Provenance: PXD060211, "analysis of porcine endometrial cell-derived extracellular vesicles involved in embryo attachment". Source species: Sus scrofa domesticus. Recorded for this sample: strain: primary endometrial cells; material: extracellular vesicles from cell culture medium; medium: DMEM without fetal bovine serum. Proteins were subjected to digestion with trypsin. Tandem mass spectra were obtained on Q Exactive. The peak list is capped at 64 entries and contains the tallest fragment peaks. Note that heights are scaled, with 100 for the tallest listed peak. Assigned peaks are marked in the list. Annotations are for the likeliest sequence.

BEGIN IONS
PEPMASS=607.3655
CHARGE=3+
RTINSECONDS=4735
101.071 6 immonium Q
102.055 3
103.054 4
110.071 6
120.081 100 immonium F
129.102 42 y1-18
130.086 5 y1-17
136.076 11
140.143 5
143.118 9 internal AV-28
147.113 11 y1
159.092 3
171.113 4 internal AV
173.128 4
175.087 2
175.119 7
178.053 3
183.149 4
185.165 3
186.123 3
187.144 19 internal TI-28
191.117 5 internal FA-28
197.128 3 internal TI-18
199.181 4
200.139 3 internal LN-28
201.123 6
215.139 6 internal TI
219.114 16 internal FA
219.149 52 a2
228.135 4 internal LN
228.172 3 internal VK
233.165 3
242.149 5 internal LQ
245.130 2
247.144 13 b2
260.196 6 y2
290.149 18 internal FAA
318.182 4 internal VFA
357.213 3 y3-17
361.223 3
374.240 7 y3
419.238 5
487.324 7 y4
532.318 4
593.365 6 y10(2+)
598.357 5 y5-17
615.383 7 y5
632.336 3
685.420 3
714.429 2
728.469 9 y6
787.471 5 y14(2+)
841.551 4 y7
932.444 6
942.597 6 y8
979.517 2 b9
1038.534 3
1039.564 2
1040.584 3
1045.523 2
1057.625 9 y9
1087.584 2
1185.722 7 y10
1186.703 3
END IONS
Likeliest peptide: FVFAAVKDTILQLNLK
ID confidence: probable, 90%
Close rivals: n/a
Molecular formula: C87H142N20O22
Calculated monoisotopic mass: 1819.0608 Da
Precursor mass error: +7.6 ppm
Matched intensity: 78%
Cleavages seen: 11 of 15
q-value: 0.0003
Neutral mass: 1819.075 Da